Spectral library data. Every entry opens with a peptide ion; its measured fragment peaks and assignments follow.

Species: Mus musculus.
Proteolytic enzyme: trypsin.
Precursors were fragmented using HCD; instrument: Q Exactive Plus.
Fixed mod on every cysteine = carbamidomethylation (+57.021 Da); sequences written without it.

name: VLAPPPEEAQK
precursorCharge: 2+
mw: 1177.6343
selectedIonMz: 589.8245
productMz: [84.045, 84.081, 86.097, 88.712, 97.731, 98.060, 99.496, 101.071, 102.055, 110.071, 126.055, 129.066, 129.102, 130.086, 136.075, 141.102, 147.112, 158.092, 159.112, 167.117, 169.097, 175.119, 181.097, 185.164, 187.107, 195.112, 197.128, 198.086, 201.123, 205.063, 212.102, 213.159, 215.139, 225.123, 240.133, 242.149, 248.159, 262.149, 266.150, 275.104, 276.101, 284.196, 288.202, 292.128, 319.197, 334.142, 346.210, 351.175, 353.182, 391.197, 399.703, 421.208, 422.205, 440.215, 447.254, 448.229, 453.196, 459.220, 465.256, 475.249, 478.720, 488.283, 488.739, 497.255, 498.740, 506.218, 524.233, 534.287, 550.248, 558.306, 605.325, 607.266, 621.290, 652.288, 670.296, 700.365, 701.345, 718.408, 720.353, 749.331, 757.381, 767.359, 780.389, 789.450, 798.397, 801.334, 807.381, 846.467, 856.452, 868.419, 886.424, 895.449, 906.512, 918.416, 929.503, 935.442, 949.466, 966.486, 993.503, 997.457]
I: [0.11, 0.13, 0.42, 0.05, 0.04, 0.05, 0.03, 0.18, 0.06, 0.09, 0.12, 0.04, 0.20, 0.07, 0.39, 0.24, 0.17, 0.03, 0.35, 0.05, 0.20, 0.19, 0.16, 0.61, 0.15, 0.10, 0.09, 0.03, 0.11, 0.11, 0.04, 0.76, 0.17, 0.05, 0.03, 0.04, 0.04, 0.06, 0.04, 0.09, 0.12, 0.12, 0.08, 0.09, 0.05, 0.04, 0.04, 0.12, 0.05, 0.09, 0.79, 0.03, 0.06, 0.04, 0.03, 0.96, 0.04, 0.06, 0.16, 0.05, 0.04, 0.08, 0.05, 0.06, 0.03, 0.04, 0.04, 0.15, 0.07, 0.05, 0.23, 0.19, 0.05, 0.05, 0.06, 0.07, 0.48, 0.30, 0.09, 0.06, 0.17, 0.08, 0.04, 0.07, 1.00, 0.04, 0.19, 0.34, 0.04, 0.05, 0.19, 0.65, 0.04, 0.05, 0.10, 0.07, 0.05, 0.19, 0.12, 0.04]
annotation: ["immonium E-H2O", "immonium K-NH3", "immonium L/I", null, null, null, null, "immonium Q", "immonium E", null, null, null, "y1-H2O+", "y1-NH3+", null, "AP-CO internal", "y1+", null, null, "PP-CO internal", "AP internal", null, null, "a2+", null, "PP internal", null, null, null, null, null, "b2+", null, null, null, null, null, null, "APP internal", null, null, "b3+", null, null, null, null, "y3+", "y6++", null, null, "y7++", "PPPE internal", null, null, null, "y8++", "PPEE internal", null, null, "y4+", null, null, null, null, null, null, "PPEEA internal", null, "PPPEE internal", null, null, null, "PPPEEA internal", "PPEEAQ internal", null, null, "y6+", null, null, null, null, null, "y7-H2O+", null, "y7+", null, null, null, null, null, null, "y8+", null, null, null, null, "y9-NH3+", "y9+", null, null]
Estimated confidence: 0.99

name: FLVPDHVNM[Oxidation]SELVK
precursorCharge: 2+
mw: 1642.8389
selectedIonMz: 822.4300
productMz: [120.081, 129.102, 130.086, 136.076, 147.113, 169.134, 175.119, 183.113, 185.092, 191.118, 195.076, 197.128, 199.181, 200.139, 201.123, 213.086, 219.112, 228.134, 230.077, 233.165, 244.166, 246.181, 251.103, 259.091, 261.159, 326.171, 329.145, 350.146, 359.267, 360.228, 367.160, 430.243, 448.241, 449.212, 504.775, 536.776, 573.333, 574.339, 577.286, 594.289, 595.318, 601.809, 602.311, 610.816, 627.310, 629.373, 633.811, 642.324, 642.816, 660.353, 672.356, 678.319, 681.404, 692.356, 700.340, 701.391, 702.394, 708.322, 710.302, 752.441, 763.400, 772.419, 779.358, 791.405, 808.437, 813.425, 813.914, 836.420, 843.389, 845.447, 862.372, 871.490, 878.424, 920.541, 926.360, 935.457, 958.568, 975.452, 977.554, 1008.551, 1039.446, 1072.544, 1074.531, 1098.516, 1101.516, 1138.520, 1187.605, 1188.570, 1189.595, 1212.561, 1220.626, 1267.602, 1275.581, 1284.625, 1289.638, 1327.589, 1399.678, 1415.718, 1416.719, 1433.734]
I: [0.40, 0.23, 0.16, 0.11, 0.30, 0.05, 0.11, 0.06, 0.04, 0.23, 0.05, 0.04, 0.08, 0.06, 0.05, 0.08, 0.23, 0.04, 0.04, 0.67, 0.05, 0.13, 0.07, 0.09, 1.00, 0.07, 0.04, 0.11, 0.06, 0.07, 0.10, 0.08, 0.08, 0.08, 0.09, 0.17, 0.10, 0.11, 0.07, 0.04, 0.05, 0.06, 0.06, 0.32, 0.11, 0.06, 0.11, 0.05, 0.49, 0.07, 0.23, 0.06, 0.25, 0.09, 0.04, 0.04, 0.05, 0.05, 0.05, 0.06, 0.04, 0.12, 0.19, 0.15, 0.04, 0.07, 0.05, 0.14, 0.05, 0.18, 0.05, 0.07, 0.05, 0.08, 0.09, 0.36, 0.07, 0.10, 0.12, 0.08, 0.13, 0.09, 0.11, 0.07, 0.05, 0.12, 0.04, 0.13, 0.05, 0.05, 0.35, 0.05, 0.09, 0.35, 0.12, 0.10, 0.06, 0.04, 0.08, 0.04]
annotation: ["immonium F", "y1-H2O+", "y1-NH3+", null, "y1+", null, null, null, null, null, null, null, null, null, null, null, null, null, null, "a2+", null, "y2+", null, null, "b2+", null, null, "PDH internal", "y3+", "b3+", null, null, null, "VPDH internal", "y9-CH4SO++", "y9++", null, null, null, "y10++", null, null, null, "y11-CH4SO++", null, null, "y11-H2O++", null, "y11++", "y12-CH4SO++", null, null, null, "y12++", null, null, null, null, null, null, null, "y7-CH4SO+", null, null, "b7+", "parent-H2O++", "parent-NH3++", "y7+", null, null, null, "y8-CH4SO+", null, null, null, null, null, null, null, "y9-CH4SO+", null, "y9+", null, null, null, null, null, null, null, null, "y11-CH4SO+", null, null, "y11+", null, null, null, null, null, "b13-CH4SO+"]
Estimated confidence: 0.99

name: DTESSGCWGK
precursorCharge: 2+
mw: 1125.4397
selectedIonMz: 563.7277
productMz: [84.045, 84.081, 86.097, 88.040, 97.727, 101.071, 102.055, 110.072, 112.087, 115.087, 127.087, 129.066, 129.102, 130.050, 130.086, 136.076, 143.118, 144.066, 145.097, 147.113, 155.081, 156.076, 158.092, 159.092, 171.076, 173.092, 173.128, 175.119, 183.149, 185.128, 186.123, 189.087, 199.071, 199.107, 200.138, 201.123, 204.133, 213.087, 216.097, 217.082, 226.082, 226.118, 227.102, 231.097, 232.140, 249.160, 258.142, 271.103, 272.172, 273.174, 277.154, 280.096, 288.203, 300.118, 328.114, 348.192, 354.140, 390.214, 394.207, 412.145, 416.169, 418.139, 449.725, 458.726, 498.247, 500.281, 507.254, 519.184, 533.223, 542.219, 547.298, 554.239, 554.735, 567.225, 601.326, 606.218, 607.271, 613.256, 613.340, 672.337, 673.345, 677.254, 694.296, 700.373, 714.307, 767.330, 778.298, 781.328, 785.342, 787.407, 797.422, 831.326, 849.337, 894.401, 897.447, 898.443, 910.361, 916.450, 925.474, 1013.487]
I: [0.20, 0.29, 0.59, 0.06, 0.07, 0.14, 0.23, 0.30, 0.06, 0.07, 0.05, 0.06, 0.48, 0.03, 0.11, 1.00, 0.06, 0.16, 0.03, 0.18, 0.05, 0.14, 0.08, 0.05, 0.06, 0.07, 0.16, 0.40, 0.07, 0.05, 0.03, 0.26, 0.26, 0.09, 0.10, 0.05, 0.14, 0.03, 0.03, 0.15, 0.05, 0.15, 0.10, 0.03, 0.16, 0.93, 0.05, 0.11, 0.24, 0.24, 0.41, 0.09, 0.05, 0.03, 0.11, 0.06, 0.06, 0.13, 0.05, 0.05, 0.05, 0.07, 0.05, 0.06, 0.12, 0.17, 0.55, 0.07, 0.07, 0.06, 0.06, 0.03, 0.08, 0.03, 0.07, 0.11, 0.10, 0.06, 0.06, 0.12, 0.16, 0.11, 0.17, 0.08, 0.09, 0.06, 0.12, 0.29, 0.28, 0.24, 0.03, 0.07, 0.23, 0.09, 0.05, 0.13, 0.12, 0.20, 0.06, 0.05]
annotation: ["immonium E-H2O", "immonium K-NH3", null, "a1+", null, null, "immonium E", null, null, null, null, null, "y1-H2O+", null, "y1-NH3+", null, null, null, null, "y1+", null, null, null, "immonium W", null, null, null, null, null, null, "y2-H2O+", "a2+", "b2-H2O+", null, null, null, "y2+", null, null, "b2+", null, null, null, null, null, null, null, null, null, null, null, null, null, null, "b3-H2O+", null, null, "y3+", null, null, null, null, null, null, null, null, null, null, "y4-NH3+", null, null, null, null, null, null, null, "y5+", null, null, null, null, null, "y6+", null, null, null, null, "y7+", null, null, null, null, null, null, null, null, "y8+", null, null, null]
Estimated confidence: 0.99

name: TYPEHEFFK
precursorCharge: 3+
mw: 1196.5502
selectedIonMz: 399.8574
productMz: [84.045, 84.081, 86.097, 88.040, 91.055, 97.730, 101.071, 102.055, 104.053, 110.071, 116.071, 120.081, 129.102, 130.065, 130.086, 132.080, 136.076, 147.112, 155.081, 156.076, 157.133, 158.091, 159.092, 165.102, 166.061, 170.060, 171.113, 173.129, 174.091, 175.119, 185.164, 187.143, 191.117, 192.101, 193.097, 197.128, 199.072, 199.107, 199.180, 200.139, 201.123, 213.159, 215.138, 219.113, 227.102, 235.119, 237.123, 237.147, 249.098, 255.144, 260.196, 267.109, 268.129, 283.143, 286.139, 288.202, 294.180, 304.160, 318.662, 354.178, 359.670, 364.161, 378.140, 396.157, 408.199, 409.691, 414.176, 417.245, 424.144, 436.708, 437.213, 441.249, 449.214, 467.225, 468.291, 473.284, 485.238, 486.300, 493.201, 537.264, 539.259, 570.291, 580.310, 581.294, 583.289, 584.283, 590.307, 597.335, 612.277, 614.362, 616.365, 636.317, 640.267, 684.329, 707.350, 718.328, 787.338, 818.377, 836.393, 872.403]
I: [0.14, 0.36, 0.91, 0.02, 0.02, 0.12, 0.16, 0.02, 0.02, 0.42, 0.03, 0.70, 0.40, 0.05, 0.24, 0.05, 0.61, 0.30, 0.05, 0.02, 0.03, 0.02, 0.15, 0.02, 0.02, 0.20, 0.05, 0.09, 0.07, 0.28, 0.09, 0.02, 0.16, 0.12, 0.06, 0.02, 0.07, 0.19, 0.10, 0.05, 0.06, 0.03, 0.03, 0.05, 0.08, 0.02, 1.00, 0.02, 0.04, 0.05, 0.02, 0.10, 0.08, 0.02, 0.06, 0.04, 0.09, 0.07, 0.05, 0.05, 0.05, 0.05, 0.02, 0.09, 0.03, 0.02, 0.02, 0.08, 0.02, 0.04, 0.07, 0.06, 0.02, 0.21, 0.03, 0.05, 0.07, 0.09, 0.03, 0.02, 0.02, 0.06, 0.23, 0.08, 0.06, 0.05, 0.04, 0.13, 0.03, 0.03, 0.03, 0.05, 0.10, 0.05, 0.17, 0.05, 0.05, 0.02, 0.09, 0.02]
annotation: ["immonium E-H2O", "immonium K-NH3", null, null, null, null, null, "immonium E", null, "immonium H", null, "immonium F", "y1-H2O+", null, "y1-NH3+", null, "immonium Y", "y1+", null, null, null, null, null, null, null, null, null, null, null, null, null, null, null, null, null, null, null, null, null, null, null, null, null, null, null, null, "a2+", null, null, null, null, null, null, null, null, null, "y2+", null, null, "y5++", null, "PEH internal", null, null, null, "y6-H2O++", "HEF internal", null, null, null, null, "y3+", null, "y7++", null, null, null, null, "PEHE internal", null, null, "y4+", null, null, null, null, null, null, null, null, null, null, "PEHEF internal", null, "y5+", null, "PEHEFF internal", "y6-H2O+", "y6+", null]
Estimated confidence: 0.99

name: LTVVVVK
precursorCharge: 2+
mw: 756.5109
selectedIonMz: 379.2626
productMz: [55.055, 56.050, 60.045, 69.070, 70.066, 72.081, 74.061, 84.045, 84.081, 86.097, 87.056, 88.040, 91.054, 97.729, 101.060, 101.071, 102.055, 104.053, 110.071, 116.071, 119.049, 120.081, 123.044, 125.107, 129.102, 130.065, 130.086, 131.118, 132.080, 136.075, 141.065, 141.102, 142.122, 147.044, 147.112, 152.107, 156.076, 158.059, 158.091, 159.091, 165.054, 166.060, 169.133, 170.060, 171.149, 173.128, 175.119, 181.060, 182.081, 183.111, 187.143, 193.096, 197.128, 199.071, 199.143, 199.180, 201.123, 207.113, 215.139, 217.082, 225.097, 227.175, 239.102, 245.076, 246.125, 246.156, 246.181, 249.159, 257.141, 260.196, 268.108, 271.176, 285.133, 288.202, 298.212, 300.191, 301.129, 305.144, 345.249, 354.154, 361.200, 372.165, 382.151, 384.167, 393.223, 399.258, 401.286, 429.188, 444.317, 457.181, 460.264, 514.368, 543.385, 548.261, 558.242, 573.351, 576.256, 644.436]
I: [0.03, 0.03, 0.02, 0.04, 0.11, 0.21, 0.04, 0.07, 0.12, 1.00, 0.01, 0.04, 0.02, 0.03, 0.01, 0.03, 0.03, 0.01, 0.15, 0.01, 0.03, 0.13, 0.01, 0.02, 0.14, 0.03, 0.05, 0.02, 0.03, 0.52, 0.02, 0.02, 0.05, 0.02, 0.11, 0.03, 0.02, 0.02, 0.03, 0.06, 0.16, 0.02, 0.02, 0.05, 0.03, 0.03, 0.12, 0.02, 0.19, 0.01, 0.12, 0.05, 0.04, 0.01, 0.06, 0.05, 0.03, 0.02, 0.05, 0.05, 0.02, 0.02, 0.04, 0.02, 0.03, 0.01, 0.08, 0.02, 0.02, 0.02, 0.03, 0.02, 0.15, 0.05, 0.06, 0.05, 0.02, 0.02, 0.06, 0.04, 0.01, 0.06, 0.02, 0.01, 0.03, 0.03, 0.04, 0.02, 0.06, 0.05, 0.02, 0.05, 0.10, 0.02, 0.01, 0.01, 0.02, 0.06]
annotation: [null, null, null, null, null, "immonium V", "immonium T", null, "immonium K-NH3", "immonium L/I", null, null, null, null, null, null, null, null, null, null, null, null, null, null, "y1-H2O+", null, "y1-NH3+", null, null, null, null, null, null, null, "y1+", null, null, null, null, null, null, null, null, null, null, null, null, null, null, null, "a2+", null, "b2-H2O+", null, null, null, null, null, "b2+", null, null, null, null, null, null, null, "y2+", null, null, null, null, null, null, null, "VVV internal", "TVV internal", null, null, "y3+", null, null, null, null, null, null, "TVVV internal", null, null, "y4+", null, null, null, "y5+", null, null, null, null, "y6+"]
Estimated confidence: 0.99

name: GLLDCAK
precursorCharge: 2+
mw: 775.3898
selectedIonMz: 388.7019
productMz: [55.055, 56.050, 60.045, 69.070, 70.066, 72.081, 74.061, 84.045, 84.081, 86.097, 87.056, 88.040, 101.071, 102.055, 104.053, 106.050, 110.071, 112.087, 115.050, 115.087, 120.066, 120.081, 129.102, 130.086, 133.043, 136.076, 143.118, 147.112, 156.076, 157.061, 157.133, 158.092, 159.076, 159.112, 171.112, 173.092, 173.128, 175.119, 183.113, 185.055, 185.128, 185.164, 186.086, 187.107, 187.144, 199.180, 200.139, 201.123, 202.082, 204.080, 215.139, 217.081, 217.133, 218.150, 229.116, 232.074, 240.133, 245.128, 246.126, 246.181, 252.108, 256.092, 257.072, 260.196, 269.604, 276.064, 284.610, 291.114, 291.616, 298.139, 303.649, 306.624, 314.117, 320.127, 321.630, 322.186, 322.627, 336.128, 342.122, 347.166, 351.127, 355.069, 361.152, 369.177, 371.230, 373.142, 378.179, 404.226, 418.266, 448.229, 460.250, 483.122, 493.206, 532.286, 533.303, 547.294, 563.265, 593.302, 606.290, 680.363]
I: [0.02, 0.04, 0.09, 0.02, 0.28, 0.16, 0.05, 0.04, 0.11, 1.00, 0.02, 0.03, 0.03, 0.03, 0.05, 0.04, 0.08, 0.02, 0.01, 0.01, 0.03, 0.07, 0.11, 0.06, 0.03, 0.07, 0.57, 0.12, 0.02, 0.02, 0.05, 0.02, 0.01, 0.02, 0.10, 0.01, 0.04, 0.12, 0.01, 0.02, 0.02, 0.04, 0.01, 0.04, 0.05, 0.02, 0.01, 0.02, 0.02, 0.01, 0.02, 0.03, 0.04, 0.05, 0.02, 0.01, 0.01, 0.01, 0.01, 0.02, 0.02, 0.03, 0.01, 0.01, 0.02, 0.02, 0.03, 0.01, 0.03, 0.02, 0.01, 0.04, 0.02, 0.02, 0.01, 0.01, 0.02, 0.02, 0.01, 0.04, 0.02, 0.02, 0.01, 0.02, 0.03, 0.01, 0.12, 0.02, 0.01, 0.03, 0.01, 0.02, 0.15, 0.02, 0.05, 0.03, 0.03, 0.01, 0.22, 0.03]
annotation: [null, null, null, null, null, null, null, null, "immonium K-NH3", "immonium L/I", null, "immonium D", null, null, null, null, null, null, null, null, null, null, "y1-H2O+", "y1-NH3+", "immonium C(cam)", null, "a2+", "y1+", null, null, null, null, null, null, "b2+", null, null, null, null, null, null, null, null, null, null, null, "y2-H2O+", "y2-NH3+", null, "CA-CO internal", null, null, null, "y2+", "LD internal", "CA internal", null, null, null, null, null, null, null, null, null, "DC internal", null, null, null, null, "y5++", null, null, null, null, null, null, null, null, null, null, null, "y3-NH3+", null, null, null, "y3+", null, null, null, null, null, "y4+", null, null, null, null, null, "y5+", null]
Estimated confidence: 0.98